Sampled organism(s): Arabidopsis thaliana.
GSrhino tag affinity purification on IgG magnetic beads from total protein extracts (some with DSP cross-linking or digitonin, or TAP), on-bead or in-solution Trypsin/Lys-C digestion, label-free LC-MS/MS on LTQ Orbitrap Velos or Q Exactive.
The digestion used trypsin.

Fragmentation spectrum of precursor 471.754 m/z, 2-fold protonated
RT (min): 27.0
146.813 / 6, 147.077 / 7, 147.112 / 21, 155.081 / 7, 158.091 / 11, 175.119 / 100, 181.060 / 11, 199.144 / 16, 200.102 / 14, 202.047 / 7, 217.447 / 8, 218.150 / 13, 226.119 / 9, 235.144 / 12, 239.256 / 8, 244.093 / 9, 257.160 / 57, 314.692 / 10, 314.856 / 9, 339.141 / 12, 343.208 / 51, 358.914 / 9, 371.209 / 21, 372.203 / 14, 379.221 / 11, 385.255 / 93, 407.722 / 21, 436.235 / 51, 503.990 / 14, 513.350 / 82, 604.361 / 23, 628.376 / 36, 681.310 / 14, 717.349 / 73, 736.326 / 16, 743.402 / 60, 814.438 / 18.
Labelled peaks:
mz,ion
175.119,y1
385.255,y3
513.350,y4
628.376,y5
314.692,y5 2+
743.402,y6
372.203,y6 2+
814.438,y7
407.722,y7 2+
436.235,y8 2+
200.102,b3
158.091,y1-NH3
244.093,int GAD
Suggested sequence: AGADDKPLR (0.99)
Formula: C39H67N13O14
Share of listed intensity explained: 55%
Bond coverage: 7 of 8
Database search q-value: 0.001
Observed mass: 941.493 Da